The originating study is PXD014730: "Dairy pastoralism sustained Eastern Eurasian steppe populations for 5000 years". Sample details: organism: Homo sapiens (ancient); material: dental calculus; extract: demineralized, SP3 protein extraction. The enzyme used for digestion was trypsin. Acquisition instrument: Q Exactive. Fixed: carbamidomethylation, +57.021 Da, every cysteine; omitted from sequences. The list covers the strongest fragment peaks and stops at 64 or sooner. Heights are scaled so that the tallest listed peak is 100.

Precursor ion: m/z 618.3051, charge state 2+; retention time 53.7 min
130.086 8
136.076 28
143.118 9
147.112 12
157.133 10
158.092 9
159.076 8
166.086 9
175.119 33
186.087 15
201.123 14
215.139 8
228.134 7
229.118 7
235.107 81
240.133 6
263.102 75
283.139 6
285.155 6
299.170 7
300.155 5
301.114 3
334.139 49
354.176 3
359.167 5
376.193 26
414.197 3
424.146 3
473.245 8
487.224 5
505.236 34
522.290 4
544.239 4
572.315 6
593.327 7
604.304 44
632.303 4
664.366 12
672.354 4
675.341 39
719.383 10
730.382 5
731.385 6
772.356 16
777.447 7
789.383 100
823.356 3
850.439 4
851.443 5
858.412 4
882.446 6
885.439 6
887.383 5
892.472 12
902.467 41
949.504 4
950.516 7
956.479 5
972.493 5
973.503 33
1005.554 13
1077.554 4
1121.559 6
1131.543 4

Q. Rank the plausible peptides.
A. DFALNAVESGGR (firm, 99%)

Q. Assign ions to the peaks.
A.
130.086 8 ?
136.076 28 ?
143.118 9 ?
147.112 12 ?
157.133 10 ?
158.092 9 y1-NH3
159.076 8 ?
166.086 9 ?
175.119 33 y1
186.087 15 internal NA
201.123 14 internal VE-CO
215.139 8 ?
228.134 7 internal LN
229.118 7 internal VE
235.107 81 a2
240.133 6 ?
263.102 75 b2
283.139 6 ?
285.155 6 internal NAV
299.170 7 internal ALN
300.155 5 internal AVE
301.114 3 ?
334.139 49 b3
354.176 3 ?
359.167 5 y4-NH3
376.193 26 y4
414.197 3 internal NAVE
424.146 3 ?
473.245 8 ?
487.224 5 y5-H2O
505.236 34 y5
522.290 4 ?
544.239 4 b5-NH3
572.315 6 ?
593.327 7 ?
604.304 44 y6
632.303 4 b6
664.366 12 ?
672.354 4 ?
675.341 39 y7
719.383 10 ?
730.382 5 ?
731.385 6 ?
772.356 16 y8-NH3
777.447 7 ?
789.383 100 y8
823.356 3 ?
850.439 4 ?
851.443 5 ?
858.412 4 ?
882.446 6 ?
885.439 6 y9-NH3
887.383 5 ?
892.472 12 ?
902.467 41 y9
949.504 4 ?
950.516 7 ?
956.479 5 y10-NH3
972.493 5 ?
973.503 33 y10
1005.554 13 ?
1077.554 4 ?
1121.559 6 ?
1131.543 4 ?

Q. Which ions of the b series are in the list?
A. b2, b3 and b6.